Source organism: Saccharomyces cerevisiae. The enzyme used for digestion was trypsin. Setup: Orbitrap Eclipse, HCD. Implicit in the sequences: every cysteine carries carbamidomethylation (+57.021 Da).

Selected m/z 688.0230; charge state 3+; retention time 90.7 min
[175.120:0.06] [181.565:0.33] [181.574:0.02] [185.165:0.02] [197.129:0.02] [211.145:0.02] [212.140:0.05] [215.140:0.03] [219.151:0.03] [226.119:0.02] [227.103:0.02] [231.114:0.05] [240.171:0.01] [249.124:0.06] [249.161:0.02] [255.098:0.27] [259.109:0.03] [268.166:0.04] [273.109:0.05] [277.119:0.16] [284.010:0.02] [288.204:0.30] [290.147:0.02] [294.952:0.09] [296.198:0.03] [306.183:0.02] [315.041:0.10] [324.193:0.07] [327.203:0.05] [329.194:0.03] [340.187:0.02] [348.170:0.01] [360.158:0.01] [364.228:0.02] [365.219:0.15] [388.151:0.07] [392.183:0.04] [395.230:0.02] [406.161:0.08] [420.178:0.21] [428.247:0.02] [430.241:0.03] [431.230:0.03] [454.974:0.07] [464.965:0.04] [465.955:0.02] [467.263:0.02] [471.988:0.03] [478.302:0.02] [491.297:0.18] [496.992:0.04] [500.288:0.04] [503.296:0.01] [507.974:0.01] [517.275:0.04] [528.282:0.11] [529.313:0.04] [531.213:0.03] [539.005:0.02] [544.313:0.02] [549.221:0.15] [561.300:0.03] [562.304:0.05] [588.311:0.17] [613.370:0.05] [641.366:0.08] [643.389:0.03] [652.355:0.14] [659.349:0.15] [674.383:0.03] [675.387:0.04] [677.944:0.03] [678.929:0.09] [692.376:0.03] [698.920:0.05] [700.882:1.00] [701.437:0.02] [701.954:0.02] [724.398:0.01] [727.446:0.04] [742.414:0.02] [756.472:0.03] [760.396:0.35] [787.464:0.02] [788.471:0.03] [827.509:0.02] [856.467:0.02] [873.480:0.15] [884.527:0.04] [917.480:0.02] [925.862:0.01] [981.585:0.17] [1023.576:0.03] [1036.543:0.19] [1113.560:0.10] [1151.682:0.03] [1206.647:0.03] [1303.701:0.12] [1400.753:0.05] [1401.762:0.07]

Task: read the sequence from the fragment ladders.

Precursor: m/z 688.0230; charge: 3+; neutral mass: 2061.047 Da.

With water plus a proton (19.018) as the starting point, the y ladder from the C-terminus reads:
y1 175.120: +156.102 = R
y2 288.204: +113.084 = L/I
y4 517.275: +229.071 = perhaps D + N (order unknown)
y5 588.311: +71.036 = A
y6 659.349: +71.038 = A
y7 760.396: +101.047 = T
y8 873.480: +113.084 = L/I
y9 1036.543: +163.063 = Y
y? 1206.647: +170.104 = perhaps A + V, or G + L/I (order unknown)
y? 1303.701: +97.054 = P
y? 1400.753: +97.052 = P
From the final y ion to the whole peptide (MH+): 661.30 = a gap, not read here

b ladder from the N-terminus, baseline proton = 1.007:
b? 273.109: +272.102 = a gap, not read here
b? 420.178: +147.069 = F
b? 549.221: +129.043 = E

Given the precursor mass, the b ion at 549.221 and the y ion at 1400.753 break bonds that are 113.09 apart: L/I

These singly charged ions give only part of the sequence: <gap 272.102>FELPP<gap 170.104>YLTAA<gap 229.071>LR. Leu and Ile weigh the same, so both are written L.

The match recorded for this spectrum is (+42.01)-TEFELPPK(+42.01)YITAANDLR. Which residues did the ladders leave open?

- (+42.01)-TE: calculated 272.101, observed 272.102
- K(+42.01): calculated 170.106, observed 170.104
- ND: calculated 229.070, observed 229.071
Calculated mass 2061.042 Da; observed 2061.047 Da.

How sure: near certain, 99%
Interpreted peaks: 175.120 -> y1 | 288.204 -> y2 | 517.275 -> y4 | 588.311 -> y5 | 659.349 -> y6 | 760.396 -> y7 | 873.480 -> y8 | 1036.543 -> y9 | 1206.647 -> y10 | 1303.701 -> y11 | 652.355 -> y11(2+) | 1400.753 -> y12 | 700.882 -> y12(2+) | 273.109 -> b2 | 420.178 -> b3 | 549.221 -> b4 | 255.098 -> b2-H2O | 531.213 -> b4-H2O | 392.183 -> a3 | 197.129 -> int(IT-H2O) | 211.145 -> int(LP) | 215.140 -> int(IT) | 240.171 -> int(PK(+42.01)-CO) | 249.124 -> int(EF-CO) | 259.109 -> int(EF-H2O) | 268.166 -> int(PK(+42.01)) | 277.119 -> int(EF) | 340.187 -> int(ELP) | 365.219 -> int(PPK(+42.01)) | 388.151 -> int(EFE-H2O) | 406.161 -> int(EFE) | 431.230 -> int(PK(+42.01)Y) | 478.302 -> int(LPPK(+42.01)) | 528.282 -> int(PPK(+42.01)Y) | 544.313 -> int(PK(+42.01)YI) | 641.366 -> int(PPK(+42.01)YI) | 742.414 -> int(PPK(+42.01)YIT) | 1401.762 -> y12 13C